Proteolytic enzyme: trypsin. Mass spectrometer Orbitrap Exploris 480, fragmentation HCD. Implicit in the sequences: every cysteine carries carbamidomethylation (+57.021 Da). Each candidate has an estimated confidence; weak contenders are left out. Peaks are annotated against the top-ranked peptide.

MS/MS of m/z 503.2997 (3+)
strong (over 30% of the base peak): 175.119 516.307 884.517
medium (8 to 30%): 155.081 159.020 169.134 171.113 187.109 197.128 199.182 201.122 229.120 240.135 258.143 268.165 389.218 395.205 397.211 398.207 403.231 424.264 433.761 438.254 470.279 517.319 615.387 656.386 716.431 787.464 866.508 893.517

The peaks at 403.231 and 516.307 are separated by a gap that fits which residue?
The interval measures 113.076 and matches leucine or isoleucine (L/I), residue mass 113.084.

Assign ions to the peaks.
175.12: y1 +R, 403.23: y3 +ID, 516.31: y4 +L, 615.39: y5 +V, 716.43: y6 +T, 787.46: y7 +A, 884.52: y8 +P, 656.39: y12(2+), 470.28: y13(3+) +P, 197.13: b2 +VP, 893.52: b9, 866.51: y8-H2O, 433.76: y8-H2O(2+), 438.25: b9-H2O(2+), 169.13: a2, 155.08: int(PG), 171.11: int(GL), 201.12: int(TV), 229.12: int(ID), 240.14: int(EK-H2O), 258.14: int(EK), 268.17: int(PGL), 397.21: int(PGLE)

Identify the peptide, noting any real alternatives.
VPGLEKPATVLIDR
Chance of being right: 99%
Competing matches: nothing close